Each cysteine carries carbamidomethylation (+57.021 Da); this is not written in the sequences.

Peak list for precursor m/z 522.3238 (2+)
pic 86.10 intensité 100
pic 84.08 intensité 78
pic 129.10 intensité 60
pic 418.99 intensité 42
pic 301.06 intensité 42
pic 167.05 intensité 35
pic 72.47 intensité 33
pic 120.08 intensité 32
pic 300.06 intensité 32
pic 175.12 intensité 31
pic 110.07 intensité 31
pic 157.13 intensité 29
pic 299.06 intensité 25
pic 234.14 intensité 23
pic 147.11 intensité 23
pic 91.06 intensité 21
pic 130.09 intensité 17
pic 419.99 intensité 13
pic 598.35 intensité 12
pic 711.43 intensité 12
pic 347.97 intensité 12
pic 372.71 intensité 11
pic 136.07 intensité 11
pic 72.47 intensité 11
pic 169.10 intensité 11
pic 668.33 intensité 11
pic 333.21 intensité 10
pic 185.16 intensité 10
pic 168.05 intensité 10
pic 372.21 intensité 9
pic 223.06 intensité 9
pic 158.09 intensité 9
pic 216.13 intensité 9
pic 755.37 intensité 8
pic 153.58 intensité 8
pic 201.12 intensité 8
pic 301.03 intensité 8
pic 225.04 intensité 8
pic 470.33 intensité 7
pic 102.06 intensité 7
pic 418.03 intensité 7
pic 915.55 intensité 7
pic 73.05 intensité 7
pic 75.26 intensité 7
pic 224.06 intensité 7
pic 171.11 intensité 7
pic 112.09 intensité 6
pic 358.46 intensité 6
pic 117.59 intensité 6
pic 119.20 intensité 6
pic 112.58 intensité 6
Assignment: KGIADIIVSK
Certainty: 99%
Runners-up: none
Elemental formula: C47H86N12O14
Precursor mass error: -5.4 ppm
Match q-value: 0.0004
Source protein: Replicative DNA helicase (dnaC, A0A0K2GGT0)
Protein positions: 429-438
Taxon: Nitrospira moscoviensis
Annotated peaks:
mz,ion
86.10,immonium L/I
84.08,immonium K-17
129.10,y1-18
234.14,y2
147.11,y1
130.09,y1-17
598.35,b6
711.43,b7
169.10,b2-17
333.21,y3
216.13,y2-18
915.55,y9

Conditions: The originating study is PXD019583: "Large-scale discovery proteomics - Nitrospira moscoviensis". Organism(s): Nitrospira moscoviensis. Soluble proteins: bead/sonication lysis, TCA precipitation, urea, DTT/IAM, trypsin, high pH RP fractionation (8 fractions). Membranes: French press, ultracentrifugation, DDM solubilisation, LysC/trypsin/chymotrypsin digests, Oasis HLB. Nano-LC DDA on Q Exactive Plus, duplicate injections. Sample details: run type: fraction series; strain: M-1; genome: NZ_CP011801.1; material: cells; medium: NOB mineral salts medium with nitrite; setting: membrane bioreactor, steady state; extract: soluble protein fraction, high pH reversed-phase fractionated; fraction: high pH fraction 5. The protease used was trypsin.